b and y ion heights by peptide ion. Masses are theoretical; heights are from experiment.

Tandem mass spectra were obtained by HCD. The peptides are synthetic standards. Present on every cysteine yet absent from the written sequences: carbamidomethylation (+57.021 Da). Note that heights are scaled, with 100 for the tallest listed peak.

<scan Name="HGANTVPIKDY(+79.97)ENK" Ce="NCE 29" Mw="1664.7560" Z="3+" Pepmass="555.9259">
<mz_array>147.113 195.088 241.111 261.156 266.125 290.646 339.172 380.168 390.198 438.679 481.215 517.275 543.747 580.284 593.281 633.228 638.790 700.826 703.311 736.345 748.255 760.332 764.856 790.421 876.350 989.434 1086.487</mz_array>
<intensity_array>10 12 3 17 3 14 9 10 2 17 93 6 97 55 2 10 2 2 9 5 27 7 23 10 39 12 100</intensity_array>
<label>"y1" "b2" "b5(2+)" "y2" "b3" "b6(2+)" "b7(2+)" "b4" "y3" "y6(2+)" "b5" "b10(2+)" "y8(2+)" "b6" "y9(2+)" "y4" "b11(2+)" "y11(2+)" "b12(2+)" "y12(2+)" "y5" "b13(2+)" "y13(2+)" "b8" "y6" "y7" "y8"</label>
</scan>

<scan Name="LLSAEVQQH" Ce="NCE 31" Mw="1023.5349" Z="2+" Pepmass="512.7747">
<mz_array>156.077 227.175 284.135 314.207 412.194 511.262 640.305 711.342 798.374 911.458</mz_array>
<intensity_array>17 37 22 6 17 22 19 21 100 11</intensity_array>
<label>"y1" "b2" "y2" "b3" "y3" "y4" "y5" "y6" "y7" "y8"</label>
</scan>

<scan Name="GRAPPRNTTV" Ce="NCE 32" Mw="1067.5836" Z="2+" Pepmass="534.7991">
<mz_array>118.086 214.130 219.134 285.167 318.190 375.212 392.719 425.736 476.260 687.378 784.431 855.468</mz_array>
<intensity_array>8 58 19 35 23 15 35 15 19 27 100 92</intensity_array>
<label>"y1" "b2" "y2" "b3" "b6(2+)" "b7(2+)" "y7(2+)" "b8(2+)" "b9(2+)" "y6" "y7" "y8"</label>
</scan>

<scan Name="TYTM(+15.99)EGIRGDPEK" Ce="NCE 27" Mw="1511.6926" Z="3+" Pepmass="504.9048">
<mz_array>147.113 265.118 276.155 366.166 373.208 436.235 500.757 570.753 574.274 624.798 706.330</mz_array>
<intensity_array>6 12 1 1 34 1 2 3 9 100 12</intensity_array>
<label>"y1" "b2" "y2" "b3" "y3" "y8(2+)" "y9(2+)" "b10(2+)" "y10(2+)" "y11(2+)" "y12(2+)"</label>
</scan>

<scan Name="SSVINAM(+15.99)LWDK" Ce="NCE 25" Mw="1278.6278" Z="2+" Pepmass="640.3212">
<mz_array>147.113 175.071 262.140 274.140 387.224 447.213 448.219 501.267 503.755 553.289 561.303 572.304 596.805 708.339 719.339 779.376 832.423 893.419 1006.503 1018.503 1105.571 1133.530</mz_array>
<intensity_array>6 14 17 50 14 2 14 2 13 10 11 3 2 16 2 27 2 100 70 3 10 1</intensity_array>
<label>"y1" "b2" "y2" "b3" "b4" "y7(2+)" "y3" "b5" "y8(2+)" "y9(2+)" "y4" "b6" "y10(2+)" "y5" "b7" "y6" "b8" "y7" "y8" "b9" "y9" "b10"</label>
</scan>

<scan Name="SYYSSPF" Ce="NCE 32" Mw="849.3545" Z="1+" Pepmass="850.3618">
<mz_array>166.086 251.103 263.139 350.171 414.166 501.198</mz_array>
<intensity_array>3 39 100 14 13 2</intensity_array>
<label>"y1" "b2" "y2" "y3" "b3" "b4"</label>
</scan>

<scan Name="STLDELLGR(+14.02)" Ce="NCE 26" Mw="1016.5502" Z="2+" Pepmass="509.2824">
<mz_array>189.087 189.135 246.156 302.171 359.240 415.243 417.198 465.766 472.324 546.241 601.367 659.325 716.394 772.409 829.478 930.525</mz_array>
<intensity_array>39 3 26 3 31 17 8 4 31 4 37 4 100 1 76 1</intensity_array>
<label>"b2" "y1" "y2" "b3" "y3" "y7(2+)" "b4" "y8(2+)" "y4" "b5" "y5" "b6" "y6" "b7" "y7" "y8"</label>
</scan>

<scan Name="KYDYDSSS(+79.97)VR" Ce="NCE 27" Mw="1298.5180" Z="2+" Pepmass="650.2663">
<mz_array>175.119 274.187 292.166 407.193 441.186 528.218 570.256 615.250 685.283 730.277 772.315 893.340 1008.367 1171.430</mz_array>
<intensity_array>32 100 32 53 7 8 17 25 42 18 7 38 72 65</intensity_array>
<label>"y1" "y2" "b2" "b3" "y3" "y4" "b4" "y5" "b5" "y6" "b6" "y7" "y8" "y9"</label>
</scan>

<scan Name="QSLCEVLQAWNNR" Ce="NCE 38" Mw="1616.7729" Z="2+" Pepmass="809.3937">
<mz_array>175.119 216.098 289.162 329.182 403.205 489.213 589.284 618.255 660.321 788.380 901.464 1000.532 1129.575 1289.606 1402.690 1489.722</mz_array>
<intensity_array>24 22 11 29 21 3 39 3 62 65 100 51 38 41 16 5</intensity_array>
<label>"y1" "b2" "y2" "b3" "y3" "b4" "y4" "b5" "y5" "y6" "y7" "y8" "y9" "y10" "y11" "y12"</label>
</scan>

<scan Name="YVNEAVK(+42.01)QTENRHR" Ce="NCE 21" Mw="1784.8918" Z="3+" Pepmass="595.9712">
<mz_array>263.139 377.182 470.739 506.225 555.792 577.262 605.326 640.845 705.366 762.387 811.922 812.412</mz_array>
<intensity_array>16 2 1 2 5 2 9 13 9 100 7 4</intensity_array>
<label>"b2" "b3" "y7(2+)" "b4" "y8(2+)" "b5" "y9(2+)" "y10(2+)" "y11(2+)" "y12(2+)" "y13(2+)" "y6"</label>
</scan>